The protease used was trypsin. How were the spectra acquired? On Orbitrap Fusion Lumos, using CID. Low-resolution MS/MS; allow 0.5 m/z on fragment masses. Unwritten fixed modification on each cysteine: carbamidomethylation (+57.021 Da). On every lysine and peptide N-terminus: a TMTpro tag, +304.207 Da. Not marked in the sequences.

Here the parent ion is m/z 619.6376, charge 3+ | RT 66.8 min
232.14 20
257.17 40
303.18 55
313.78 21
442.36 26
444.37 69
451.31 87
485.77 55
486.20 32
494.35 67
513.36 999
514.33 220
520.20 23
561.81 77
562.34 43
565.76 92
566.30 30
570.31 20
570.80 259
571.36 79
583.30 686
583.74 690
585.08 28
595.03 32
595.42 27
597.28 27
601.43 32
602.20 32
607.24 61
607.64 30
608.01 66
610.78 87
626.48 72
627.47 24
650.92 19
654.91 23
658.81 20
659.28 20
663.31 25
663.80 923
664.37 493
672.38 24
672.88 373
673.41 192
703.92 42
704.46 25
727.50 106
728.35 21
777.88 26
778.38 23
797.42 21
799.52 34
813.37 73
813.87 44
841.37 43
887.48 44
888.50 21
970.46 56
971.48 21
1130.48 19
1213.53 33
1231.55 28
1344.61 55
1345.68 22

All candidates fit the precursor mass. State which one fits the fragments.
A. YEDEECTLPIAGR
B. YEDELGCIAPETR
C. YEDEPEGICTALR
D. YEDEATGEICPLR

YEDEECTLPIAGR, option A.

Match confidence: 0.99
Peak identities: 232.14: y2, 257.17: y5^2+, 303.18: y3, 313.78: y6^2+, 444.37: y8^2+, 513.36: y5, 514.33: y5 iso1, 565.76: b6^2+, 597.28: b2, 607.24: b7-H2O^2+, 626.48: y6, 627.47: y6 iso1, 663.80: b8-H2O^2+, 672.88: b8^2+, 727.50: y7, 728.35: y7 iso1, 777.88: b10^2+, 841.37: b4, 887.48: y8, 888.50: y8 iso1, 970.46: b5, 971.48: b5 iso1, 1130.48: b6, 1213.53: b7-H2O, 1231.55: b7, 1344.61: b8, 1345.68: b8 iso1